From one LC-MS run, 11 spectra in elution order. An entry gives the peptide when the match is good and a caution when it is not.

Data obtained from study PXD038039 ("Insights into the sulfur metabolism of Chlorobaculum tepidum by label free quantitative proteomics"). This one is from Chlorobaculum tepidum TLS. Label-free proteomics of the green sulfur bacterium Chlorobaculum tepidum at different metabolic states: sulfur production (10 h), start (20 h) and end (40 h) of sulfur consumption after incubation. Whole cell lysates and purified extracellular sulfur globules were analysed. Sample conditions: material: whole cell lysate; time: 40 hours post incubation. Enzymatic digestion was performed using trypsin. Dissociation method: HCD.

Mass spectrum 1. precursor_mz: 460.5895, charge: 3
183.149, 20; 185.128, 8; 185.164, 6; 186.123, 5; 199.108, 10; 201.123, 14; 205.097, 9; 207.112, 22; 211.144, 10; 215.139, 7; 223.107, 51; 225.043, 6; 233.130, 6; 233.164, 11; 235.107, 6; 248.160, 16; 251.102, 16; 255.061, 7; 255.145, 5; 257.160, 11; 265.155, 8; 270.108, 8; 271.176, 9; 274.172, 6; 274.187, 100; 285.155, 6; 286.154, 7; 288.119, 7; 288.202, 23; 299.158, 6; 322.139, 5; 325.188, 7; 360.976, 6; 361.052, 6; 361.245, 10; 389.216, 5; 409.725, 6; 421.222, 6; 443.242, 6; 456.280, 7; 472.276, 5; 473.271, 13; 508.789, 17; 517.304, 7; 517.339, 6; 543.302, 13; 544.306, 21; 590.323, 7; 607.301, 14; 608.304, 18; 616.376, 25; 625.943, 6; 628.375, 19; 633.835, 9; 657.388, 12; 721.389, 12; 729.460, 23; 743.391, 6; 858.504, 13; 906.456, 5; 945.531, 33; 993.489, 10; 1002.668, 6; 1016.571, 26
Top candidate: ISYASEIVKDVR (very strong)
Peak annotations:
274.187	y2 +VR
389.216	y3 +D
517.304	y4 +K
616.376	y5 +V
729.460	y6 +I
858.504	y7 +E
945.531	y8 +S
473.271	y8 2+
1016.571	y9 +A
508.789	y9 2+
590.323	y10 2+ +Y
633.835	y11 2+ +S
201.123	b2 +IS
257.160	y2-NH3
270.108	int ASE-H2O
288.119	int ASE
322.139	int SYA
456.280	int IVKD

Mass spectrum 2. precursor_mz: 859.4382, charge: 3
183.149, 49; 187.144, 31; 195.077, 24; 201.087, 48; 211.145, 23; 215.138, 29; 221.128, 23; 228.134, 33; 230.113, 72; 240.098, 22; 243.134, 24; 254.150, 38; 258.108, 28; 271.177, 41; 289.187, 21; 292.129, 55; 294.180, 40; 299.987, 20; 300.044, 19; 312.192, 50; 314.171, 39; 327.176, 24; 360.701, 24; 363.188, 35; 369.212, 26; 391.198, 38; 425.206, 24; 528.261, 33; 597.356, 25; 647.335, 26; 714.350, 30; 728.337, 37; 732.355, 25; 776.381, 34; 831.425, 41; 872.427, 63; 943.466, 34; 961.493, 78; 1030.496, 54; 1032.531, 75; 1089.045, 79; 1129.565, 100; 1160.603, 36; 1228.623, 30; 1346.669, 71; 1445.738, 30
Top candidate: VATQPLTYQEVWQAGKENGLTDK (strong)
Peak annotations:
363.188	y3 +TDK
647.335	y6 +NGL
776.381	y7 +E
961.493	y9 +GK
1032.531	y10 +A
1346.669	y12 +WQ
1445.738	y13 +V
1089.045	y19 2+
254.150	b3-H2O
294.180	int PLT-H2O
312.192	int PLT
732.355	int PLTYQE

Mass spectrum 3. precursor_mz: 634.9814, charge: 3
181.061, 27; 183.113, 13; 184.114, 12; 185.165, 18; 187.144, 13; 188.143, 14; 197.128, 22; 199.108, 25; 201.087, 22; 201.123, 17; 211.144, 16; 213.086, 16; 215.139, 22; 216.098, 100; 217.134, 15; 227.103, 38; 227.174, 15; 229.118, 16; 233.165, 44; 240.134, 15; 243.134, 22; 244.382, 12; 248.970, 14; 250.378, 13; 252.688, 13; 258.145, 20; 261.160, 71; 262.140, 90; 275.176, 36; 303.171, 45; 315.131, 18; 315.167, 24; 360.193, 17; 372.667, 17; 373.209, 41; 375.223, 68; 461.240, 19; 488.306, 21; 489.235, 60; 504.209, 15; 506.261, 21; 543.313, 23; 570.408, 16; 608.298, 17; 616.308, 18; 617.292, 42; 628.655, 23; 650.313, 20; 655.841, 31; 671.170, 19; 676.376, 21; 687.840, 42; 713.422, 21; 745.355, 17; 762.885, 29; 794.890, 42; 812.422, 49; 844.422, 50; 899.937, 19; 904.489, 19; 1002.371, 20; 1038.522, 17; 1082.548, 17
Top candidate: SQVVDLREYYNM[Oxidation]LEK (strong)
Peak annotations:
650.313	y5
687.840	y10 2+
745.355	y11 2+ +D
794.890	y12 2+ +V
844.422	y13 2+ +V
216.098	b2 +SQ
315.167	b3 +V
258.145	y2-H2O
655.841	y10-CH4SO 2+
762.885	y12-CH4SO 2+
812.422	y13-CH4SO 2+
899.937	y14-NH3 2+

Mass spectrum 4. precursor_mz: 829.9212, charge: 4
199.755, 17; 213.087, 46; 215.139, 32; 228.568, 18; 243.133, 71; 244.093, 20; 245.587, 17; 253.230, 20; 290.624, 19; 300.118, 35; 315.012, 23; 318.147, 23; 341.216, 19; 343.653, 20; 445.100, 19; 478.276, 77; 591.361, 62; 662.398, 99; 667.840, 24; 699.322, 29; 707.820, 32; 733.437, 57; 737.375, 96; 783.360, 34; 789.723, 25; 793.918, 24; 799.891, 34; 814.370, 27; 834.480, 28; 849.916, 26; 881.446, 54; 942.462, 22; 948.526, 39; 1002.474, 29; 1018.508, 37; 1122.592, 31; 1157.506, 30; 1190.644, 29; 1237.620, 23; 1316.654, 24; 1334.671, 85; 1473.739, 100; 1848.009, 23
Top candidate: ESTIERDPNDKELAVVSVPDSSNTAALGFVR (strong)
Peak annotations:
478.276	y4
591.361	y5 +L
662.398	y6 +A
733.437	y7 +A
834.480	y8 +T
948.526	y9 +N
1122.592	y11 +SS
1237.620	y12 +D
1334.671	y13 +P
667.840	y13 2+
1157.506	b10
707.820	b12 2+ +KE
799.891	b14 2+ +LA
942.462	b17 2+ +VVS
1316.654	y13-H2O
300.118	b3-H2O
213.087	int DP
215.139	int TI
243.133	int IE

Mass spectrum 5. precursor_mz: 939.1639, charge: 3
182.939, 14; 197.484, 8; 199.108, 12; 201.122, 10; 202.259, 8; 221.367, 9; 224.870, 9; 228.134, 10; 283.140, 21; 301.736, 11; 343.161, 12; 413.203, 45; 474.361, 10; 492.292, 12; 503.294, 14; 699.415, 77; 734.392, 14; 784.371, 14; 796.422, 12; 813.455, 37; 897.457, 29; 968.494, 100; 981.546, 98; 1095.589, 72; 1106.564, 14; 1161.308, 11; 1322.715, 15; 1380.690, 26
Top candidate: AIGIHQNYAPTVDLNINPANPVINTR (strong)
Peak annotations:
503.294	y4
699.415	y6 +PV
813.455	y7 +N
981.546	y9 +PA
1095.589	y10 +N
1322.715	y12 +NI
492.292	b5
734.392	b7 +QN
897.457	b8 +Y
968.494	b9 +A
1380.690	b13
199.108	int PT
201.122	int TV
228.134	int LN
283.140	int NPA
343.161	int DLN
413.203	int PTVD

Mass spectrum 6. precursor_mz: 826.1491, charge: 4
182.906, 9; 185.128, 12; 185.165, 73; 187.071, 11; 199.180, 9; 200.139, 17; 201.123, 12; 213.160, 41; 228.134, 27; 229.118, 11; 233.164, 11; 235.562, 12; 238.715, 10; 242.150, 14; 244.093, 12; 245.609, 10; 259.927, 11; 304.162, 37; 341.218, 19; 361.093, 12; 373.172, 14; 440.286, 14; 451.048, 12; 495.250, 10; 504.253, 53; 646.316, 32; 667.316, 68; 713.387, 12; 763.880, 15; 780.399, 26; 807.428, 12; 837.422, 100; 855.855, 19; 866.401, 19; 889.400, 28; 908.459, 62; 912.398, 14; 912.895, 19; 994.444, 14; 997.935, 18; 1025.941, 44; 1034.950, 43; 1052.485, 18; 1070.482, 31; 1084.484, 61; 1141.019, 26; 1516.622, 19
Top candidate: DMEWM[Oxidation]RPVYEYHGLSTGVILAGLYSNQR (weak) or DM[Oxidation]EWMRPVYEYHGLSTGVILAGLYSNQR (weak)
Positional isomers that this scan does not fully resolve.
Peak annotations, assuming the first:
504.253	y4
667.316	y5 +Y
780.399	y6 +L
837.422	y7 +G
908.459	y8 +A
1516.622	b11
855.855	b13 2+ +HG
912.398	b14 2+ +L
1034.950	b17 2+ +STG
1084.484	b18 2+ +V
1141.019	b19 2+ +I
1025.941	b17-H2O 2+
185.128	int LA
185.165	int VI-CO
201.123	int LS
213.160	int VI
242.150	int LAG
912.895	b14 2+ iso1

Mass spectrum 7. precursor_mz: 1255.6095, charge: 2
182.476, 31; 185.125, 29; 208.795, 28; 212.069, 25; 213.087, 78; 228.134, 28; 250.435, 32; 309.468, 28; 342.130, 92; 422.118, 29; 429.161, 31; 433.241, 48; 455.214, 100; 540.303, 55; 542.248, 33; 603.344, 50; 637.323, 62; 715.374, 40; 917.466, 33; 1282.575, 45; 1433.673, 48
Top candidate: LSPDELLFVVDSMM[Oxidation]GQEAVNTAK (very weak) or LSPDELLFVVDSM[Oxidation]MGQEAVNTAK (very weak)
Positional isomers that this scan does not fully resolve.
Peak annotations, assuming the first:
433.241	y4
603.344	y6 +AV
917.466	y9 +GQE
1282.575	y12 +SMM[Oxidation]
542.248	b5
637.323	b6-H2O
342.130	int PDE
429.161	int SPDE
455.214	int PDEL

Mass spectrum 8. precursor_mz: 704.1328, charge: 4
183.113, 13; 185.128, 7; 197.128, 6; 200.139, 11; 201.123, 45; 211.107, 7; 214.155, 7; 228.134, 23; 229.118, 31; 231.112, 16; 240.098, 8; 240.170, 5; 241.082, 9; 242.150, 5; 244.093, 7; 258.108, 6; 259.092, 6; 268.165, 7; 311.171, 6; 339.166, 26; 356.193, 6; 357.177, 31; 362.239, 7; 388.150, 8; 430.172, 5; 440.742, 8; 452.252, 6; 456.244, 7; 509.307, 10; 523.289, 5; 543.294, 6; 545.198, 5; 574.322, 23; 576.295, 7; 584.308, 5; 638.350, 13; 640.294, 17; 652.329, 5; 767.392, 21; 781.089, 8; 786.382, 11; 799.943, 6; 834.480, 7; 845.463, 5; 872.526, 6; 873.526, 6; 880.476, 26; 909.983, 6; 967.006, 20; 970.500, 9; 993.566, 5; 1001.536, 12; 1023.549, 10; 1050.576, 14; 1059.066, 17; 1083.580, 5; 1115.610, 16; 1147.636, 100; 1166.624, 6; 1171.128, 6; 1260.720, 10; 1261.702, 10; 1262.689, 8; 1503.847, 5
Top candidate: VEQVQLAINEWDKLPGILEEFSKK (very strong)
Peak annotations:
362.239	y3 +SKK
509.307	y4 +F
638.350	y5 +E
767.392	y6 +E
880.476	y7 +L
440.742	y7 2+
993.566	y8 +I
1050.576	y9 +G
1147.636	y10 +P
574.322	y10 2+
1260.720	y11 +L
1503.847	y13 +DK
845.463	y14 2+ +W
909.983	y15 2+ +E
967.006	y16 2+ +N
1023.549	y17 2+ +I
1059.066	y18 2+ +A
1115.610	y19 2+ +L
229.118	b2 +VE
357.177	b3 +Q
456.244	b4 +V
584.308	b5 +Q
1171.128	y20-NH3 2+
211.107	b2-H2O
339.166	b3-H2O
201.123	a2
185.128	int LA
200.139	int QV-CO
214.155	int QL-CO
228.134	int QV
240.098	int EQ-H2O
241.082	int EE-H2O
242.150	int QL
244.093	int NE
258.108	int EQ
259.092	int EE
268.165	int LPG
356.193	int QVQ
430.172	int NEW
543.294	int WDKL
545.198	int NEWD

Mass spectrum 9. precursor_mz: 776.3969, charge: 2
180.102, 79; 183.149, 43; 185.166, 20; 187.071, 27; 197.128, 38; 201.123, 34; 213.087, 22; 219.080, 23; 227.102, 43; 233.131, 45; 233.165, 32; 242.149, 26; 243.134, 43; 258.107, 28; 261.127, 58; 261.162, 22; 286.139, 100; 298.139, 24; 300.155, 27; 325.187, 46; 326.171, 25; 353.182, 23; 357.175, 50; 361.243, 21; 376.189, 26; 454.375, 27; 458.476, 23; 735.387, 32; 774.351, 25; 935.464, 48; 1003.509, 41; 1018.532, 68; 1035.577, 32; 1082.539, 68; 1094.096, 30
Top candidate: VADALFEAAAM[Oxidation]WLK (strong)
Peak annotations:
735.387	y6
935.464	y8 +EA
1082.539	y9 +F
286.139	b3 +VAD
357.175	b4 +A
1018.532	y9-CH4SO
258.107	int ADA
300.155	int DAL

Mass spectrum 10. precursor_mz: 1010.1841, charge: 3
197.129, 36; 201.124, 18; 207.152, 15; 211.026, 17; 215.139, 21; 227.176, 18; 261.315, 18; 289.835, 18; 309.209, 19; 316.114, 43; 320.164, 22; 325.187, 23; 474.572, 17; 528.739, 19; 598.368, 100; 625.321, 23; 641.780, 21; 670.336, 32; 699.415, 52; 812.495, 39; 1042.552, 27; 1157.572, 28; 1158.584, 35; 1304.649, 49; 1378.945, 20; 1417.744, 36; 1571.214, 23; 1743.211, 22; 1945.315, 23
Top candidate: AEDLAGLVEADSIDIVIFDDDLTPVQVR (strong)
Peak annotations:
598.368	y5
699.415	y6 +T
812.495	y7 +L
1042.552	y9 +DD
1157.572	y10 +D
1304.649	y11 +F
1417.744	y12 +I
316.114	b3 +AED
670.336	b7
197.129	int PV
201.124	int SI
215.139	int LT
325.187	int PVQ
1158.584	y10 iso1

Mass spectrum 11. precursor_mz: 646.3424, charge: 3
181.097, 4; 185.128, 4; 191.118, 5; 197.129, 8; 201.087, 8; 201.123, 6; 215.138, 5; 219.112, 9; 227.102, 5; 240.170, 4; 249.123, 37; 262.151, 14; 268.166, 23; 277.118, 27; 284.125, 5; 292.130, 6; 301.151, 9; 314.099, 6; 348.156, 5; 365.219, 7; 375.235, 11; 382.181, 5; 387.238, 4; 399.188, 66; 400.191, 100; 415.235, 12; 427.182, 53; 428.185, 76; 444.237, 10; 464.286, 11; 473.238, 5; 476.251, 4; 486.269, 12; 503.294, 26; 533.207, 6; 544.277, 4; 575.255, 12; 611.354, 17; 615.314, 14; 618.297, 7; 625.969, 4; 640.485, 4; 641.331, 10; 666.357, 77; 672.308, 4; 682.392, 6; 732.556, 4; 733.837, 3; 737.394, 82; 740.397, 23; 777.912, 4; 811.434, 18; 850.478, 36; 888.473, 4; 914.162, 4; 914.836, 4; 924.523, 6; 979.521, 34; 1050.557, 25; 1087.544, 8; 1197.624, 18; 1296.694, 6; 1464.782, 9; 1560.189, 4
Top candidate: FEPVPAVFAELAYQLSR (very strong)
Peak annotations:
262.151	y2 +SR
375.235	y3 +L
503.294	y4 +Q
666.357	y5 +Y
737.394	y6 +A
850.478	y7 +L
979.521	y8 +E
1050.557	y9 +A
1197.624	y10 +F
1296.694	y11 +V
1464.782	y13 +PA
277.118	b2 +FE
473.238	b4 +PV
641.331	b6 +PA
740.397	b7 +V
1087.544	b10 +FAE
486.269	y4-NH3
249.123	a2
185.128	int LA
191.118	int FA-CO
197.129	int PV
201.087	int AE
201.123	int LS
219.112	int FA
227.102	int EP
268.166	int VPA
292.130	int YQ
348.156	int FAE
365.219	int PVPA
415.235	int PAVF
464.286	int PVPAV
476.251	int LAYQ
611.354	int PVPAVF
615.314	int PAVFAE